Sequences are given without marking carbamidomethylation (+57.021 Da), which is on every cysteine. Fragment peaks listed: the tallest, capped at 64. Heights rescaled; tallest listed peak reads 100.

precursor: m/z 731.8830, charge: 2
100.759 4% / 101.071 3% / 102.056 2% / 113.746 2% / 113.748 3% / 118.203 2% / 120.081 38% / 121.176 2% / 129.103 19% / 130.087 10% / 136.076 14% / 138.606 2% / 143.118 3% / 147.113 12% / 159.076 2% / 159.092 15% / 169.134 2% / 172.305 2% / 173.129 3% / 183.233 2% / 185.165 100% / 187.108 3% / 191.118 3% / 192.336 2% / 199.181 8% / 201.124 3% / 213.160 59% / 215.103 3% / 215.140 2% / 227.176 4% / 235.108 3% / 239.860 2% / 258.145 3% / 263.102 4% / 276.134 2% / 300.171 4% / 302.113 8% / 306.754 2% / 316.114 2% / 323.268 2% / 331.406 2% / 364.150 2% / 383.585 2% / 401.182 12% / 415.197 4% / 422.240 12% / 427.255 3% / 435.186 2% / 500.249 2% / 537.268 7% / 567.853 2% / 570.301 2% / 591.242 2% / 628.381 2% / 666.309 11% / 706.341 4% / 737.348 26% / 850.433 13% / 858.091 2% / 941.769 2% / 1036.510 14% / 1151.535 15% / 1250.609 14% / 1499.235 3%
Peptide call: VIVDWLAEDFQK
Conf.: confident
Other possibilities: none in contention
Mods: none
Error: +0.7 ppm
Cleavages seen: 9 of 11
Observed mass: 1461.751 Da
Explained peaks:
101.071 → imm Q
102.056 → imm E
120.081 → imm F
129.103 → y1-H2O
130.087 → y1-NH3
147.113 → y1
159.092 → imm W
185.165 → a2
187.108 → VD-CO internal
213.160 → b2
215.103 → VD internal
235.108 → DF-CO internal
258.145 → y2-NH3
263.102 → DF internal
276.134 → FQ internal
300.171 → WL internal
302.113 → DW internal
316.114 → AED internal
401.182 → VDW internal
415.197 → DWL internal
422.240 → y3
427.255 → b4
500.249 → WLAE internal
537.268 → y4
666.309 → y5
737.348 → y6
850.433 → y7
1036.510 → y8
1151.535 → y9
1250.609 → y10

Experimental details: Proteolytic enzyme: trypsin. Mass spectrometer: Q Exactive.